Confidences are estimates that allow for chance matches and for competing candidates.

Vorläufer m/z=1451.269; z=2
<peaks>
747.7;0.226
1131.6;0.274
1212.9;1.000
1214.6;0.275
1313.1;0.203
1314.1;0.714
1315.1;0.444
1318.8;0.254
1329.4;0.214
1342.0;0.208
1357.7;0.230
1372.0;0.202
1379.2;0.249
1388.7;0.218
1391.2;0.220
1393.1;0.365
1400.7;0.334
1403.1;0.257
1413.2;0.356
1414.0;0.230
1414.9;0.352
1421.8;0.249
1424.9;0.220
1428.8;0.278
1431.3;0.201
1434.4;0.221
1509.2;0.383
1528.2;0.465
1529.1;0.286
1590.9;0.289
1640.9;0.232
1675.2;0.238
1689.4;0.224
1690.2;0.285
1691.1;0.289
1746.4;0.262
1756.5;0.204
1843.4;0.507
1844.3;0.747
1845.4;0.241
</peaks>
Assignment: VAAEGISVW[Dioxidation]NPAFDVTPAALISAIITDK (very low)
Observed mass: 2900.523 Da
Ion assignments:
- 747.7: y7
- 1212.9: y12
- 1314.1: y13
- 1413.2: y14
- 1528.2: y15
- 1675.2: y16
- 1746.4: y17
- 1843.4: y18
- 1690.2: b16
- 1357.7: y26-H2O++
- 1393.1: y27-H2O++
- 1315.1: y13 isotope
- 1414.0: y14 isotope
- 1529.1: y15 isotope
- 1691.1: b16 isotope

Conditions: The sample material stems from Selaginella moellendorffii. Sample conditions: run type: fraction series; material: green tissue; extract: native protein extract, size exclusion chromatography; fraction: SEC fraction 20. The proteins were cleaved with trypsin. Mass spectrometer used: Orbitrap Fusion Lumos. The fragment scans are low resolution (about ±0.5 m/z).